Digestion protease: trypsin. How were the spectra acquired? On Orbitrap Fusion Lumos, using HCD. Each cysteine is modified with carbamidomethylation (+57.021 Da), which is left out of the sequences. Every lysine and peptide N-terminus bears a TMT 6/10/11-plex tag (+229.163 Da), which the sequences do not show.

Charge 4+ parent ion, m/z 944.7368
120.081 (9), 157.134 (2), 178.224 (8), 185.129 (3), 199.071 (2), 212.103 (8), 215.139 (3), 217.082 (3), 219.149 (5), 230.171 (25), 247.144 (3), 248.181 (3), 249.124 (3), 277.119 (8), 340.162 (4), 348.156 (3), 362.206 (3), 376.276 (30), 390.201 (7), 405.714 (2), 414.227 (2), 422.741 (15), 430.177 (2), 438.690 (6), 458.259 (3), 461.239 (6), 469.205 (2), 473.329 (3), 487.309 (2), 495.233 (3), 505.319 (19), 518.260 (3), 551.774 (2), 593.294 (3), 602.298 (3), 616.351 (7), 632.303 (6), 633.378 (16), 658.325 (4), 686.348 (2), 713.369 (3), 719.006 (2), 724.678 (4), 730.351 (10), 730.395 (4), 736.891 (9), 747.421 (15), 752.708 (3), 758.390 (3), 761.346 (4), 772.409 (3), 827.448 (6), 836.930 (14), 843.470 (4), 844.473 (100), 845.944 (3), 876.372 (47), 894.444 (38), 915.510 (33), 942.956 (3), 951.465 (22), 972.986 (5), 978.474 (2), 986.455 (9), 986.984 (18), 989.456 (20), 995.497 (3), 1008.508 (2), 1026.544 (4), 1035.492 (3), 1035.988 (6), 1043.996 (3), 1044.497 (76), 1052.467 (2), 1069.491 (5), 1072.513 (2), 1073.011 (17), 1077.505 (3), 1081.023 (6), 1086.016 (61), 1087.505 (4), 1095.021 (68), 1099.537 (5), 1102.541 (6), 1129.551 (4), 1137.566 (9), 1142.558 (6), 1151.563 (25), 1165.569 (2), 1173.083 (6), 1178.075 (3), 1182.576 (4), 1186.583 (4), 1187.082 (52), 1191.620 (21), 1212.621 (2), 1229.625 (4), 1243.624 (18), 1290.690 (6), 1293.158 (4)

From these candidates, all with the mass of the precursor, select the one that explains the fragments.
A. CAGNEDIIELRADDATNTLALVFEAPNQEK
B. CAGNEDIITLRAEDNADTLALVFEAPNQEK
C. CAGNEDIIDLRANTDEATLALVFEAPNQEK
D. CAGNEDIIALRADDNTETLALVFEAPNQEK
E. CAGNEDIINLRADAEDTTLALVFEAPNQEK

B, CAGNEDIITLRAEDNADTLALVFEAPNQEK. Matching the b and y ions to the spectrum gives 24 for A, 30 for B, 24 for C, 24 for D and 24 for E.

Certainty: secure, 99%
Peak identities: immonium F 120.081, internal-LA-CO 157.134, internal-LA 185.129, internal-DT-H2O 199.071, internal-PN 212.103, internal-IT 215.139, internal-DT 217.082, internal-VF-CO 219.149, intact tag 230.171, internal-VF 247.144, internal-FE-CO 249.124, internal-FE 277.119, internal-PNQ 340.162, internal-FEA 348.156, a1 362.206, y1 376.276, b1 390.201, y5-NH3^2 414.227, y5^2 422.741, y6^2 458.259, b2 461.239, internal-PNQE 469.205, y2-H2O 487.309, y2 505.319, b3 518.260, y3-NH3 616.351, b4 632.303, y3 633.378, y4-NH3 730.395, b11^2 736.891, y4 747.421, b5 761.346, b12^2 772.409, y5-NH3 827.448, b13^2 836.930, y5 844.473, b6 876.372, b14^2 894.444, y6 915.510, b15-NH3^2 942.956, b15^2 951.465, b16-NH3^2 978.474, b16^2 986.984, b7 989.456, y7-H2O 1026.544, b17-H2O^2 1035.492, b17-NH3^2 1035.988, b17^2 1044.497, b18-H2O^2 1086.016, b18^2 1095.021, b8 1102.541, b19-H2O^2 1142.558, b19^2 1151.563, b20-H2O^2 1178.075, b20^2 1187.082, y8 1191.620, b21^2 1243.624, y9 1290.690, b22^2 1293.158